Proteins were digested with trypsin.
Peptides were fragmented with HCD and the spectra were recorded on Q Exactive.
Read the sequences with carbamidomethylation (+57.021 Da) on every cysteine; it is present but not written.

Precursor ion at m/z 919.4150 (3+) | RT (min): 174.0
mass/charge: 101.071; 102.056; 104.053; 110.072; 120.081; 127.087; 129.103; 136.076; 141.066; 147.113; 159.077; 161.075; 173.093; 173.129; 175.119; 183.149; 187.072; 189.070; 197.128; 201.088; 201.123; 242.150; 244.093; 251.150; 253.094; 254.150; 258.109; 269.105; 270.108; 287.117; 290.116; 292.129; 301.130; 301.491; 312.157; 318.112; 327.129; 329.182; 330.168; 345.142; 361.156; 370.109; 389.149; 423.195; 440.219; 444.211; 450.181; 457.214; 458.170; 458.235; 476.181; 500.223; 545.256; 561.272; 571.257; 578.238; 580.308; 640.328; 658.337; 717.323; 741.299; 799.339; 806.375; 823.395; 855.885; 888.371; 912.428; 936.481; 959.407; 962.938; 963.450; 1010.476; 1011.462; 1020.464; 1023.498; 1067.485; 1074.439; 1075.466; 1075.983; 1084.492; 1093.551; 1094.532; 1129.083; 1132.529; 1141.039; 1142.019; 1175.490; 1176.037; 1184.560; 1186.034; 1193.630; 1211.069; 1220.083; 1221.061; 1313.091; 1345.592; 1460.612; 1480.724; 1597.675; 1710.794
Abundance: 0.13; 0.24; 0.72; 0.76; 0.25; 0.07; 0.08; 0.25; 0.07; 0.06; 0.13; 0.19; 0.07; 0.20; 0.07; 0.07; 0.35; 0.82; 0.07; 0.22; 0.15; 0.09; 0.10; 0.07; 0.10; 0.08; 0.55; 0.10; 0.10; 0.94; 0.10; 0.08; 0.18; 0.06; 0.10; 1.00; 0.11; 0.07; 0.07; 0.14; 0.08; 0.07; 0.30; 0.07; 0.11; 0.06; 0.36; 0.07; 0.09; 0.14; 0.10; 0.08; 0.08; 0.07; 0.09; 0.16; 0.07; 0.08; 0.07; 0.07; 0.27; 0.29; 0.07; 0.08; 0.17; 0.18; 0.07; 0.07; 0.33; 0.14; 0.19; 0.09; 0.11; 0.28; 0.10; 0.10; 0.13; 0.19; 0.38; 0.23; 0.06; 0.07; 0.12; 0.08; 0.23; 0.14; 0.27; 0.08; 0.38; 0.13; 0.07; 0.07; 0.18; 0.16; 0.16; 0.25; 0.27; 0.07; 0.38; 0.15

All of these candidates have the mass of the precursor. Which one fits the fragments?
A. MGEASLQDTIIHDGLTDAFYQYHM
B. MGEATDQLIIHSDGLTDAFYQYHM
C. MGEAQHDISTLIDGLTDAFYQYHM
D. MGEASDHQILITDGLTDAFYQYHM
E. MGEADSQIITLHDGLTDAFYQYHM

Answer: A

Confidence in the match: 0.99
Peak annotations: imm Q at 101.07 | imm E at 102.06 | imm M at 104.05 | imm H at 110.07 | imm F at 120.08 | imm Y at 136.08 | internal-AS-18 at 141.07 | internal-AS at 159.08 | a2 at 161.08 | internal-EA-28 at 173.09 | internal-SL-28 at 173.13 | internal-GE at 187.07 | b2 at 189.07 | internal-EA at 201.09 | internal-SL at 201.12 | internal-LQ at 242.15 | internal-QD at 244.09 | internal-IH at 251.15 | internal-HD at 253.09 | internal-GEA at 258.11 | y2-18 at 269.11 | y2 at 287.12 | a3 at 290.12 | internal-YQ at 292.13 | internal-YH at 301.13 | internal-DTI-18 at 312.16 | b3 at 318.11 | internal-QDT-18 at 327.13 | internal-SLQ at 329.18 | internal-DTI at 330.17 | internal-QDT at 345.14 | a4 at 361.16 | b4 at 389.15 | internal-SLQD at 444.21 | y3 at 450.18 | b5-18 at 458.17 | b5 at 476.18 | b6-18 at 571.26 | y4 at 578.24 | b7 at 717.32 | y5 at 741.30 | y13(2+) at 799.34 | y14(2+) at 855.89 | y6 at 888.37 | y15(2+) at 912.43 | y7 at 959.41 | y16(2+) at 962.94 | y17-18(2+) at 1011.46 | y17(2+) at 1020.46 | y8 at 1074.44 | y18-17(2+) at 1075.98 | y18(2+) at 1084.49 | y19-17(2+) at 1132.53 | y19(2+) at 1141.04 | y9 at 1175.49 | y20-17(2+) at 1176.04 | y20(2+) at 1184.56 | y21-18(2+) at 1211.07 | y21(2+) at 1220.08 | y23(2+) at 1313.09 | y11 at 1345.59 | y12 at 1460.61 | y13 at 1597.68